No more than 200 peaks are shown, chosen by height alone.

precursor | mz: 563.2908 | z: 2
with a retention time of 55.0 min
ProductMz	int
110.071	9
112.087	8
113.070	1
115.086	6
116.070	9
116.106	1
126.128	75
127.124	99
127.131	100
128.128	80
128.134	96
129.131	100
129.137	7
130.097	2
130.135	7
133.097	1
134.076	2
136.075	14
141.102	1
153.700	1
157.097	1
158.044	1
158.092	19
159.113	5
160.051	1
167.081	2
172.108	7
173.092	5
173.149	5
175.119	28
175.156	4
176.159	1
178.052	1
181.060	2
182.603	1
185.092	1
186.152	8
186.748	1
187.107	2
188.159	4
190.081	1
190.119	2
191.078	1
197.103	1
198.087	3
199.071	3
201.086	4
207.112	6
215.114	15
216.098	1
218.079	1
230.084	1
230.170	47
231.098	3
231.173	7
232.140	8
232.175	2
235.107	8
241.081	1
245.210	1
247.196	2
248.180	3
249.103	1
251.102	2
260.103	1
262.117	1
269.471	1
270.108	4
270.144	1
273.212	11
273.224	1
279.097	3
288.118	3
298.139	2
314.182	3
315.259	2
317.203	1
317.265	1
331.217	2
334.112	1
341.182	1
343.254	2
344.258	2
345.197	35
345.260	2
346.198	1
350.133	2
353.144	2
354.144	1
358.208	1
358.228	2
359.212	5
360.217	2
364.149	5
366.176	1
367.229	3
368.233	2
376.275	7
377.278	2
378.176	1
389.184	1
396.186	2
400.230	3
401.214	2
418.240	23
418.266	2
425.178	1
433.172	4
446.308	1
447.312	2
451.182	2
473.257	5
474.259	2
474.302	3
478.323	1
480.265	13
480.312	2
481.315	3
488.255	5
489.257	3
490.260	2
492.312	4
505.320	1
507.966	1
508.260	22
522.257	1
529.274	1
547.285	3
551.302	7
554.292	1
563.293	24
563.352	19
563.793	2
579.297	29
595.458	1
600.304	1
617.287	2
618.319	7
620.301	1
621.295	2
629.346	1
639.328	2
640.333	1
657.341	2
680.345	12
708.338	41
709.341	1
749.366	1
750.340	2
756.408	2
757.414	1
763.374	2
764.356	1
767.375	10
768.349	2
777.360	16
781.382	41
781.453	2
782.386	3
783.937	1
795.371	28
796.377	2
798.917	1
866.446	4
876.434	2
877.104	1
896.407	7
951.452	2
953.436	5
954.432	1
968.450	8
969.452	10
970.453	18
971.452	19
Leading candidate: (tmt)-DYAESVGR, probability 99%
Mods: a TMT 6/10/11-plex tag on the N-terminus
Theoretical neutral mass: 1124.5665 Da
Precursor mass error: +0.5 ppm
Source protein: Nuclear receptor coactivator 5 (NCOA5, Q9HCD5)
Protein's organism: Homo sapiens
Fragment matches:
175.119	y1
232.140	y2
418.240	y4
547.285	y5
618.319	y6
781.382	y7
345.197	b1
508.260	b2
579.297	b3
708.338	b4
795.371	b5
951.452	b7
158.092	y1-NH3
215.114	y2-NH3
314.182	y3-NH3
400.230	y4-H2O
401.214	y4-NH3
529.274	y5-H2O
600.304	y6-H2O
763.374	y7-H2O
764.356	y7-NH3
777.360	b5-H2O
876.434	b6-H2O
317.203	a1
480.265	a2
551.302	a3
680.345	a4
767.375	a5
563.293	precursor^2+
157.097	internal VG
159.113	internal SV-CO
173.092	internal AE-CO
187.107	internal SV
201.086	internal AE
207.112	internal YA-CO
235.107	internal YA
270.108	internal AES-H2O
288.118	internal AES
364.149	internal YAE
451.182	internal YAES
112.087	immonium R-NH3
136.075	immonium Y
230.170	tag ion
126.128	reporter
127.124	reporter
127.131	reporter
128.128	reporter
128.134	reporter
129.131	reporter
129.137	reporter
130.135	reporter
231.173	tag ion isotope
232.175	tag ion 2nd isotope
346.198	b1 isotope
563.793	precursor^2+ isotope
709.341	b4 isotope
782.386	y7 isotope
796.377	b5 isotope

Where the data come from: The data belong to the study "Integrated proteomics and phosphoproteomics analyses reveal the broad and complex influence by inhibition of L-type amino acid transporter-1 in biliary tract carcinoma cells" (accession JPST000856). Sample from Homo sapiens. Conditions of this sample: strain: KKU-055; material: biliary tract cancer cells; extract: whole proteome. For digestion, trypsin was used. MS/MS acquired on Q Exactive.